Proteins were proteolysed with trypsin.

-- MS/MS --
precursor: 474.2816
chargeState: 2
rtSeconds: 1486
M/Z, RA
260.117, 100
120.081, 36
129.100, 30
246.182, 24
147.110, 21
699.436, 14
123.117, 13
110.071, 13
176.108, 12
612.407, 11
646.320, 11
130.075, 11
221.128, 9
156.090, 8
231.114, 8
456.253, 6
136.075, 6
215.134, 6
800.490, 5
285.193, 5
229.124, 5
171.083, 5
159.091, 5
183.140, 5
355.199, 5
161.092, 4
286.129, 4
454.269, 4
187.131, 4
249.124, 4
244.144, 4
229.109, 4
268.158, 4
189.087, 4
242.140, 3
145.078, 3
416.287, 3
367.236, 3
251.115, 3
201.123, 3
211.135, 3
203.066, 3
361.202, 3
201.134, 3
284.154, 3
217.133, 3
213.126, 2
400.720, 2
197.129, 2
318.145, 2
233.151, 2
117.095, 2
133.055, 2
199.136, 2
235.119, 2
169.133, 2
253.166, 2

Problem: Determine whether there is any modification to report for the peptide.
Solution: No.

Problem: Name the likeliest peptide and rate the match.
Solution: FTSPVAVVK, probability 99%

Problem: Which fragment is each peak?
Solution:
147.11	y1
246.18	y2
416.29	y4
612.41	y6
699.44	y7
800.49	y8
249.12	b2
231.11	b2-H2O
318.15	b3-H2O
221.13	a2
355.20	int SPVA
367.24	int PVAV
120.08	F immonium

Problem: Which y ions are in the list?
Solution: y1, y2, y4, y6, y7 and y8.

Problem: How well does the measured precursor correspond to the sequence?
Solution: theoretical_mz=474.2817; error=-0.1 ppm.